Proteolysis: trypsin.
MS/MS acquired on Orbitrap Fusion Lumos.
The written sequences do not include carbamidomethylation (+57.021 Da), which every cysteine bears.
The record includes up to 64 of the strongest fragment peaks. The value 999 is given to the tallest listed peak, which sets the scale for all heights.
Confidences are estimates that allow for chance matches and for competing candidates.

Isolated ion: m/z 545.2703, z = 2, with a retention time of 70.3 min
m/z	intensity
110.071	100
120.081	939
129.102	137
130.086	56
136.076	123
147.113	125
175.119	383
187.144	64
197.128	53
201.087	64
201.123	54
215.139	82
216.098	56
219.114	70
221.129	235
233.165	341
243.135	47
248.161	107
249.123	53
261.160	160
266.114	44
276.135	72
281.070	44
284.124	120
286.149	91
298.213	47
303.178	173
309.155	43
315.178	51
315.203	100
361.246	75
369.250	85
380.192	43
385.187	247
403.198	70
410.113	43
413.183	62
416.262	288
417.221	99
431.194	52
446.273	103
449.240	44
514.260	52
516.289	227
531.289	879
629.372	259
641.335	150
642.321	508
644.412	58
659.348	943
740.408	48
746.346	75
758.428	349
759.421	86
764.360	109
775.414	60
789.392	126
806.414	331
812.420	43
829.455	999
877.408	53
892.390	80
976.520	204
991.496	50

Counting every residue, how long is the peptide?
Residue count: 9.

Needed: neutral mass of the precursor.
Mass (neutral) 1088.526 Da, computed as (m/z − 1.00728) × 2.

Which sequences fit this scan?
- [-17.0265]-QATFQDLQR, probability 0.99

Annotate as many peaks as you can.
175.12 [y1] | 303.18 [y2] | 416.26 [y3] | 531.29 [y4] | 659.35 [y5] | 806.41 [y6] | 284.12 [b3] | 431.19 [b4] | 286.15 [y2-NH3] | 514.26 [y4-NH3] | 641.34 [y5-H2O] | 642.32 [y5-NH3] | 789.39 [y6-NH3] | 266.11 [b3-H2O] | 413.18 [b4-H2O] | 403.20 [a4] | 221.13 [internal-TF-CO] | 249.12 [internal-TF] | 276.14 [internal-FQ] | 120.08 [imm. F]
Probable co-eluting peptide: LFAELVQNR, 2+, precursor 545.31. Ions: 261.16 [b2] | 417.22 [y3] | 516.29 [y4] | 629.37 [y5] | 829.46 [y7] | 976.52 [y8]